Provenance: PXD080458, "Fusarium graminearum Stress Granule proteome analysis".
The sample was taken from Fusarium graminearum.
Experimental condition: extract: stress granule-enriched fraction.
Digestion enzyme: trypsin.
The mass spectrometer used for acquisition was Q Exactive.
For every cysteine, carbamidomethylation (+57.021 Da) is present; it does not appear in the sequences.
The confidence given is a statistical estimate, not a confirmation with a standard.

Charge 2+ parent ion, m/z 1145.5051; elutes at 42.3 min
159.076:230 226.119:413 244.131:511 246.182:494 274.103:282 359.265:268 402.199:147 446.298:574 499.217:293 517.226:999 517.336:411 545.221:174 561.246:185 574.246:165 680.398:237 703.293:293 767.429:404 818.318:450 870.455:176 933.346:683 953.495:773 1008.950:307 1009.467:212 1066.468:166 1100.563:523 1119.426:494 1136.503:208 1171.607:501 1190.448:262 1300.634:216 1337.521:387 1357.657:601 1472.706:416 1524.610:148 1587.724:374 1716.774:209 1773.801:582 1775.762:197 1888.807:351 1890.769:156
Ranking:
* SADKDGEDDGEAFGESYASLVK [0.99]
Mods: none
Mass error: +1.6 ppm
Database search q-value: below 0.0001
Observed mass: 2288.996 Da
Order taken from the database: S1-A2, G14-E15, V21-K22
Annotation:
246.182,y2
359.265,y3
446.298,y4
517.336,y5
680.398,y6
767.429,y7
953.495,y9
1100.563,y10
1171.607,y11
1300.634,y12
1357.657,y13
1472.706,y14
1587.724,y15
1716.774,y16
1773.801,y17
1888.807,y18
1008.950,y19²⁺
1066.468,y20²⁺
159.076,b2
274.103,b3
402.199,b4
517.226,b5
574.246,b6
703.293,b7
818.318,b8
933.346,b9
1119.426,b11
1190.448,b12
1337.521,b13
499.217,b5-H2O
1136.503,precursor-H2O²⁺
244.131,int. DK